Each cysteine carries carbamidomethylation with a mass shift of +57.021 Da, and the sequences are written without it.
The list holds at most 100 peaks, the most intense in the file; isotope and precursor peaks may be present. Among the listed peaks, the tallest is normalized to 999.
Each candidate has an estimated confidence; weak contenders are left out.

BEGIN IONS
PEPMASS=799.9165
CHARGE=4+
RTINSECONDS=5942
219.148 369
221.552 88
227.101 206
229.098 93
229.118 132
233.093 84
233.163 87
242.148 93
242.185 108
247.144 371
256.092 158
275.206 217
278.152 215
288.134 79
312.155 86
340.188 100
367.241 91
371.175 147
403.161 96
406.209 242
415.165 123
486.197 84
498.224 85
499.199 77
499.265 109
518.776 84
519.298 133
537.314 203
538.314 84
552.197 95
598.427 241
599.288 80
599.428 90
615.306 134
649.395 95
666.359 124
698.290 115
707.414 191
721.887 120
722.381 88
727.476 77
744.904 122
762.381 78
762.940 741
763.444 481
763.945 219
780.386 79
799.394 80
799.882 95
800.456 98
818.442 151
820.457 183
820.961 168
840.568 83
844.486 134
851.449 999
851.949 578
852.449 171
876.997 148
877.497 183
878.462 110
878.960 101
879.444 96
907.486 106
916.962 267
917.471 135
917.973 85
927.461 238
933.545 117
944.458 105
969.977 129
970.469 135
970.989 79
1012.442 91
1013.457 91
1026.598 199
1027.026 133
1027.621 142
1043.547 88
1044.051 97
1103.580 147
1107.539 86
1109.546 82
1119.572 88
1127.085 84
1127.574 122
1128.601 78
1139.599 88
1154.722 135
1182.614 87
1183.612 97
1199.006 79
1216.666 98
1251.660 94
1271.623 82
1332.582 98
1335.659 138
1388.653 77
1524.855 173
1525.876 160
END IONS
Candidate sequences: {"VFIDGTFYGDTDILDPMAAKGEIEPLLKK": "90%"}
Calculated mass: 3195.6414 Da
Mass error: -1.4 ppm
Intensity explained: 33%
Cleavages seen: 12 of 28
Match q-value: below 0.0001
Protein: Glutaredoxin (grxD, A0A0K2GHQ0)
Taxon: Nitrospira moscoviensis
Precursor neutral mass: 3195.637 Da
What each peak is: 275.21 y2, 598.43 y5, 727.48 y6, 840.57 y7, 1026.60 y9, 1154.72 y10, 1524.86 y14, 762.94 y14²⁺, 820.46 y15²⁺, 877.00 y16²⁺, 933.55 y17²⁺, 247.14 b2, 780.39 b7, 615.31 b6-H2O, 762.38 b7-H2O, 219.15 a2, 340.19 internal-IEP, 371.18 internal-PMAA, 415.17 internal-DPMA, 499.27 internal-PMAAK, 599.43 y5 isotope, 763.44 y14²⁺ isotope, 763.95 y14²⁺ 2nd isotope, 820.96 y15²⁺ isotope, 877.50 y16²⁺ isotope

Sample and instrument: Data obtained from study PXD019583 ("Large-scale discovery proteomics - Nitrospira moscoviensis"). Biological source: Nitrospira moscoviensis. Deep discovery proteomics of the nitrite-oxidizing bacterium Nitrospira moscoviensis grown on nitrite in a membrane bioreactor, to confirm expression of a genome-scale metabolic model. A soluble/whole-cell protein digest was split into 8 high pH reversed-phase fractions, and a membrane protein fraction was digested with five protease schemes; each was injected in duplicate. Recorded for this sample: run type: fraction series; strain: M-1; genome: NZ_CP011801.1; material: cells; medium: NOB mineral salts medium with nitrite; setting: membrane bioreactor, steady state; extract: soluble protein fraction, high pH reversed-phase fractionated; fraction: high pH fraction 6. The protein sample was treated with trypsin for digestion. The peptides were measured on Q Exactive.